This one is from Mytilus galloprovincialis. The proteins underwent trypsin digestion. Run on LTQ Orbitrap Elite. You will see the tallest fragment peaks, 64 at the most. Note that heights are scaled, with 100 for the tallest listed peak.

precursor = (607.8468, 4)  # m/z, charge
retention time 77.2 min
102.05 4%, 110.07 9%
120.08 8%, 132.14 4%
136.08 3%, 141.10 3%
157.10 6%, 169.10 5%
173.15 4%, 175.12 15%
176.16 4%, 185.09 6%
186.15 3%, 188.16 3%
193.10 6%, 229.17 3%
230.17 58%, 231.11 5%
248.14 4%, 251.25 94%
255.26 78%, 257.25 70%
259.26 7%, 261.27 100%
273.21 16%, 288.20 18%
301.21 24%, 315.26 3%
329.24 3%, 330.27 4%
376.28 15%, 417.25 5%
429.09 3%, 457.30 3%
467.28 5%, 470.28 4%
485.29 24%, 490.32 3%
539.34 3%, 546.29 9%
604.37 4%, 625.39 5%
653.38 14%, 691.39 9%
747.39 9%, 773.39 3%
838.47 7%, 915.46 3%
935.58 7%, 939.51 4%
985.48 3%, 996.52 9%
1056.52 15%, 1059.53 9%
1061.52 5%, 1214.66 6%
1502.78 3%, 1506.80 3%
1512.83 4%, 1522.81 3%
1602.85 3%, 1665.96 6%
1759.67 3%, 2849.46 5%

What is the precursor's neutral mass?
2427.358 Da, found by subtracting 1.00728 from the m/z and multiplying the difference by 4.

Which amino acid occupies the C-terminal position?
R, that is, arginine.

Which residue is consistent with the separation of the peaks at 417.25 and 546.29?
The gap is 129.04, which matches glutamate (E), residue mass 129.04.

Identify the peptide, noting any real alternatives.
{"(tmt)-APSPAVEDGK(tmt)K(tmt)DEELR": "confident"}

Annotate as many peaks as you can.
  102.05 Imm-E
  175.12 y1
  230.17 tag ion
  273.21 a1
  288.20 y2
  301.21 b1
  417.25 y3
  457.30 a3
  467.28 b3-18
  485.29 b3
  546.29 y4
  653.38 b5
  996.52 b8

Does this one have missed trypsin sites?
Total missed: 2 (after K10 and K11).

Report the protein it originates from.
General vesicular transport factor p115 (MGAL_10B080518, A0A8B6BYG9), residues 711 to 726.

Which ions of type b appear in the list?
b1, b3, b5 and b8.